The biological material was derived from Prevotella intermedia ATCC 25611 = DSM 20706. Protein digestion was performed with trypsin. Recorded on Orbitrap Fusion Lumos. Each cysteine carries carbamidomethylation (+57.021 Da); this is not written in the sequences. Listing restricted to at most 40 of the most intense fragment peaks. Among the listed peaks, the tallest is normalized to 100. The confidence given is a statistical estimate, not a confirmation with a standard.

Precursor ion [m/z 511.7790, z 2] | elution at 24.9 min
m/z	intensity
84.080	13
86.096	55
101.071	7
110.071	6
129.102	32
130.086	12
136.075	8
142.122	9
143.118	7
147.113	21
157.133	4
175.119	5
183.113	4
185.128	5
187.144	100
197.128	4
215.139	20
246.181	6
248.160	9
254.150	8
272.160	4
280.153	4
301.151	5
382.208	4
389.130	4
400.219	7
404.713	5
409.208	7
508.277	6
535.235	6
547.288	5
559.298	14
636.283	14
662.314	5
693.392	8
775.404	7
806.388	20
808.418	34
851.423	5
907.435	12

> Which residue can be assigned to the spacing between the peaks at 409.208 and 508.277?
The match is valine (V): gap 99.069, residue mass 99.068.

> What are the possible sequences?
#1 TIDGKVFDK, probability 0.99

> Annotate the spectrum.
{"84.080": "imm K-NH3", "86.096": "imm L/I", "129.102": "y1-H2O", "130.086": "y1-NH3", "147.113": "y1", "187.144": "a2", "197.128": "b2-H2O", "215.139": "b2", "301.151": "int(DGK)", "400.219": "int(DGKV)", "404.713": "y7++", "409.208": "y3", "508.277": "y4", "693.392": "y6", "808.418": "y7"}

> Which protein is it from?
Peptidyl-prolyl cis-trans isomerase (CUC04_07050, A0A2G9IHC6), residues 214 to 222; the same sequence is also encoded elsewhere (other genes: 11).

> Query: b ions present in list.
b2.

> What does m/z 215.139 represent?
m/z: 215.139 | Ion: b2 | Description: the first 2 residues (TI), charge 1+